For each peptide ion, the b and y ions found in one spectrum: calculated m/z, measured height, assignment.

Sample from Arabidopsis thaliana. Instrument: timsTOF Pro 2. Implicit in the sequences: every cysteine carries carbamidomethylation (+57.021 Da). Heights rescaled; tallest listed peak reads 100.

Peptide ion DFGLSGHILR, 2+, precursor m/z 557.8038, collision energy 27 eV
320.124	89	b3
433.208	9	b4
538.346	60	y4
595.367	100	y5
682.399	45	y6
795.484	38	y7
852.505	76	y8

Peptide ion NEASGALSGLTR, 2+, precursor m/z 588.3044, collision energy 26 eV
389.251	86	y3
402.162	47	b4
446.272	53	y4
646.388	75	y6
717.425	95	y7
774.447	49	y8
861.479	58	y9
932.516	100	y10

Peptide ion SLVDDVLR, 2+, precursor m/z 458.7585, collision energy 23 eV
288.203	34	y2
300.192	27	b3
387.271	36	y3
502.298	40	y4
617.325	79	y5
716.394	100	y6

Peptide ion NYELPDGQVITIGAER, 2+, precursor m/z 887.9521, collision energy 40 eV
278.114	48	b2
407.156	50	b3
432.220	8	y4
520.240	66	b4
646.352	38	y6
759.436	41	y7
789.341	16	b7
858.504	25	y8
917.400	28	b8
986.563	4	y9
1016.468	36	b9
1043.584	22	y10
1129.552	35	b10
1158.611	4	y11
1230.600	30	b11
1255.664	100	y12
1368.748	37	y13

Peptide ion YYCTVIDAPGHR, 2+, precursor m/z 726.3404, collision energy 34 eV
327.134	54	b2
466.252	53	y4
487.165	69	b3
537.289	69	y5
588.212	29	b4
652.316	100	y6
687.281	73	b5
765.400	53	y7
800.365	34	b6
864.469	48	y8
965.516	54	y9
1125.547	15	y10

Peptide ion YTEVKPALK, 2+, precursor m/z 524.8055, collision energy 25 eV
428.287	100	y4
556.382	95	y5
655.450	41	y6
784.493	45	y7
885.540	45	y8

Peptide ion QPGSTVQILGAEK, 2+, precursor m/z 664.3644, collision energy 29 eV
276.155	100	y2
404.214	87	y4
517.298	48	y5
630.382	56	y6
758.441	93	y7
857.509	55	y8
958.557	12	y9
1102.610	20	y11
1181.616	47	b12

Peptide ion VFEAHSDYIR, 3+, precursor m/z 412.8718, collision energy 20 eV
395.696	64	y6 2+
431.214	100	y7 2+
495.736	32	y8 2+
566.293	39	y4
569.270	62	y9 2+
653.325	79	y5
790.384	44	y6
861.421	45	y7

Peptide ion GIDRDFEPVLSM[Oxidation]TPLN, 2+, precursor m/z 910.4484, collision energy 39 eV
343.198	50	y3
591.281	60	y5
678.313	78	y6
791.397	48	y7
833.379	41	b7
987.518	43	y9
1029.500	100	b9
1142.584	42	b10
1477.699	47	b13

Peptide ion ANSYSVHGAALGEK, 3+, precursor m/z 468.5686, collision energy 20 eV
391.711	94	y8 2+
566.293	78	y11 2+
609.809	48	y12 2+
645.357	60	y7
666.831	100	y13 2+
782.416	7	y8
881.484	22	y9
968.516	46	y10

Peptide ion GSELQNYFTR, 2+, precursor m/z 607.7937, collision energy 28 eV
274.103	60	b3
276.167	31	y2
387.187	100	b4
423.235	51	y3
515.246	63	b5
586.298	80	y4
700.341	56	y5
828.400	44	y6
941.484	39	y7
1070.526	35	y8